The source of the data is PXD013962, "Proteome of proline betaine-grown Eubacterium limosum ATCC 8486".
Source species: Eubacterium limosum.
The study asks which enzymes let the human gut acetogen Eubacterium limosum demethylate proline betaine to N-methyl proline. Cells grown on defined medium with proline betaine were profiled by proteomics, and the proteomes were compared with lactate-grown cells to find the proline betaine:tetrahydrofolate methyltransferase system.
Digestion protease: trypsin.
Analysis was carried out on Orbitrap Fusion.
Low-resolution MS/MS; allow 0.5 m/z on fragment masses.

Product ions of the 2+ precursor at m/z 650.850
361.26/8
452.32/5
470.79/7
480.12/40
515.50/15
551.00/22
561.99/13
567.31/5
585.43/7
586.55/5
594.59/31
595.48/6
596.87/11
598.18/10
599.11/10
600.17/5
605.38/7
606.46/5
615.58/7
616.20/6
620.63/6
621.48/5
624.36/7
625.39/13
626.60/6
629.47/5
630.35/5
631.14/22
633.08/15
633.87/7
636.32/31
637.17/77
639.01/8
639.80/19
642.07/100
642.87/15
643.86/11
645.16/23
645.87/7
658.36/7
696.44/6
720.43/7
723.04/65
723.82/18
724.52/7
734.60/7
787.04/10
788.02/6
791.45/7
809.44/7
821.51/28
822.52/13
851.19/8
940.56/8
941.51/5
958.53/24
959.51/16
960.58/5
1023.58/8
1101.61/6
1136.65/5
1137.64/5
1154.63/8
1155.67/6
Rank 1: LSAAHSEIMTLK
How sure: confident
Runners-up: none in contention
Theoretical neutral mass: 1299.6857 Da
Intensity explained: 40%
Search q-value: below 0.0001
Measured neutral mass: 1299.685 Da
Residues the ladder does not order: T10-L11
Interpreted peaks:
361.26/8 <y3>
452.32/5 <a5>
470.79/7 <?>
480.12/40 <b5 or y8^2+>
515.50/15 <y9^2+>
551.00/22 <y10^2+>
561.99/13 <?>
567.31/5 <b6>
585.43/7 <?>
586.55/5 <?>
594.59/31 <y11^2+>
595.48/6 <?>
596.87/11 <?>
598.18/10 <?>
599.11/10 <?>
600.17/5 <?>
605.38/7 <y5>
606.46/5 <?>
615.58/7 <?>
616.20/6 <?>
620.63/6 <?>
621.48/5 <?>
624.36/7 <?>
625.39/13 <?>
626.60/6 <?>
629.47/5 <?>
630.35/5 <?>
631.14/22 <?>
633.08/15 <?>
633.87/7 <?>
636.32/31 <?>
637.17/77 <?>
639.01/8 <?>
639.80/19 <?>
642.07/100 <parent-18^2+>
642.87/15 <?>
643.86/11 <?>
645.16/23 <?>
645.87/7 <?>
658.36/7 <?>
696.44/6 <b7>
720.43/7 <?>
723.04/65 <?>
723.82/18 <?>
724.52/7 <?>
734.60/7 <?>
787.04/10 <?>
788.02/6 <?>
791.45/7 <b8-18>
809.44/7 <b8>
821.51/28 <y7>
822.52/13 <y7 iso1>
851.19/8 <?>
940.56/8 <?>
941.51/5 <?>
958.53/24 <y8>
959.51/16 <y8 iso1>
960.58/5 <?>
1023.58/8 <b10-18>
1101.61/6 <?>
1136.65/5 <b11-18>
1137.64/5 <?>
1154.63/8 <b11>
1155.67/6 <b11 iso1>